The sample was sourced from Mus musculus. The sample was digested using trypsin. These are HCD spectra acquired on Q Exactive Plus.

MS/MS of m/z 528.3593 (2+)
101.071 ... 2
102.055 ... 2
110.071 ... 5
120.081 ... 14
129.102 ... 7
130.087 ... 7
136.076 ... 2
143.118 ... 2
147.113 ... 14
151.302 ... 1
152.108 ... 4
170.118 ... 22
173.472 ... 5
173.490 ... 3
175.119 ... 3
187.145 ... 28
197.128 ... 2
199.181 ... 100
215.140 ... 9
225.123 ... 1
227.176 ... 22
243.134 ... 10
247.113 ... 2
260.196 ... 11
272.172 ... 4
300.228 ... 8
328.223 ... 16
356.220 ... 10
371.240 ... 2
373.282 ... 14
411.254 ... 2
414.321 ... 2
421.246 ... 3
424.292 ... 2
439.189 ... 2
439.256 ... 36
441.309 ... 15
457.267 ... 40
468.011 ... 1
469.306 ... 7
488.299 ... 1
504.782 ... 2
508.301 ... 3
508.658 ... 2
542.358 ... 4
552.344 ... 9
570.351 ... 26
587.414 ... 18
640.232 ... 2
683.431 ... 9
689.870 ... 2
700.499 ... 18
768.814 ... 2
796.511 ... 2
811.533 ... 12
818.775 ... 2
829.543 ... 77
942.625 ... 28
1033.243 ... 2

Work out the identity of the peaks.
- 102.055: immonium E
- 129.102: y1-H2O
- 130.087: y1-NH3
- 147.113: y1
- 199.181: a2
- 215.140: int IE-CO
- 225.123: int IE-H2O
- 227.176: b2
- 243.134: int IE
- 260.196: y2
- 328.223: a3
- 356.220: b3
- 373.282: y3
- 439.256: int EIK(+86.04)-H2O
- 441.309: a4
- 457.267: int EIK(+86.04)
- 469.306: b4
- 570.351: int IEIK(+86.04)
- 587.414: y4
- 683.431: b5
- 700.499: y5
- 811.533: y6-H2O
- 829.543: y6
- 942.625: y7

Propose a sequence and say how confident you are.
IIEIK(+86.04)LIK (prob. 90%)

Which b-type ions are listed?
b2, b3, b4 and b5.